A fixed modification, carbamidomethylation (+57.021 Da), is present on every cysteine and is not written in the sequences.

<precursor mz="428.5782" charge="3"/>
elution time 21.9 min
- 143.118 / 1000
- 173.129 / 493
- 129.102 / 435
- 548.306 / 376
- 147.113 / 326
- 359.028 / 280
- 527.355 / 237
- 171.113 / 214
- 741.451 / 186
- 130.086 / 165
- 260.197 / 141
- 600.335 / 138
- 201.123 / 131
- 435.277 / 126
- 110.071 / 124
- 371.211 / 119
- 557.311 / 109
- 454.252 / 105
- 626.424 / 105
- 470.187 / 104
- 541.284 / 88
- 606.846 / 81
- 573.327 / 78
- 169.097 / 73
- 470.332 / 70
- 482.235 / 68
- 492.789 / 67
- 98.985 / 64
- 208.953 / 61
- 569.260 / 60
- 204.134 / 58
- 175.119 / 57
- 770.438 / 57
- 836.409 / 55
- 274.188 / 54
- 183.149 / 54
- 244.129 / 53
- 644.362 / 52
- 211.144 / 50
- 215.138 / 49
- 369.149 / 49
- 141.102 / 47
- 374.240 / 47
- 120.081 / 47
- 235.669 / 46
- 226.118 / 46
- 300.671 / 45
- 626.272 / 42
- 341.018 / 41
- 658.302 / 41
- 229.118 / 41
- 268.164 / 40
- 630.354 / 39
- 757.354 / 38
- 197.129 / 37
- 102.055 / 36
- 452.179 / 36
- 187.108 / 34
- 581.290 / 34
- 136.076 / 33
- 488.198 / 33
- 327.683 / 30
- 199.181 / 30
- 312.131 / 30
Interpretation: AVEDKDVGPLIK [0.99]
Precursor mass error: -0.4 ppm
Explained intensity: 59%
Backbone bonds with an ion: 10 of 11
Order taken from the database: P9-L10
Fragment annotation:
- 143.118 / 1000 a2
- 173.129 / 493 ?
- 129.102 / 435 y1-H2O
- 548.306 / 376 y10-H2O++
- 147.113 / 326 y1
- 359.028 / 280 ?
- 527.355 / 237 y5
- 171.113 / 214 b2
- 741.451 / 186 y7
- 130.086 / 165 y1-NH3
- 260.197 / 141 y2
- 600.335 / 138 ?
- 201.123 / 131 int(VE-CO)
- 435.277 / 126 y8++
- 110.071 / 124 ?
- 371.211 / 119 ?
- 557.311 / 109 y10++
- 454.252 / 105 ?
- 626.424 / 105 y6
- 470.187 / 104 ?
- 541.284 / 88 ?
- 606.846 / 81 y11++
- 573.327 / 78 ?
- 169.097 / 73 ?
- 470.332 / 70 y4
- 482.235 / 68 ?
- 492.789 / 67 y9++
- 98.985 / 64 ?
- 208.953 / 61 ?
- 569.260 / 60 ?
- 204.134 / 58 ?
- 175.119 / 57 ?
- 770.438 / 57 ?
- 836.409 / 55 ?
- 274.188 / 54 ?
- 183.149 / 54 int(PL-CO)
- 244.129 / 53 int(DK)
- 644.362 / 52 ?
- 211.144 / 50 int(PL)
- 215.138 / 49 ?
- 369.149 / 49 ?
- 141.102 / 47 ?
- 374.240 / 47 ?
- 120.081 / 47 ?
- 235.669 / 46 y4++
- 226.118 / 46 ?
- 300.671 / 45 ?
- 626.272 / 42 ?
- 341.018 / 41 ?
- 658.302 / 41 b6
- 229.118 / 41 int(VE)
- 268.164 / 40 int(GPL)
- 630.354 / 39 ?
- 757.354 / 38 ?
- 197.129 / 37 ?
- 102.055 / 36 E immonium
- 452.179 / 36 ?
- 187.108 / 34 ?
- 581.290 / 34 ?
- 136.076 / 33 ?
- 488.198 / 33 int(EDKD)
- 327.683 / 30 ?
- 199.181 / 30 ?
- 312.131 / 30 ?

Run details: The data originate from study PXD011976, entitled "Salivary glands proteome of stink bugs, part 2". Species: Nezara viridula. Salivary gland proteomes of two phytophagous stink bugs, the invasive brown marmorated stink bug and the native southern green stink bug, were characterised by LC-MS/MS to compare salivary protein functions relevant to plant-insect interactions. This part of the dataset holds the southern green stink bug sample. Sample conditions: material: salivary glands; sex and stage: mature female; extract: soluble protein extract, trypsin digest. Proteolytic enzyme: trypsin. Acquisition instrument: Q Exactive Plus.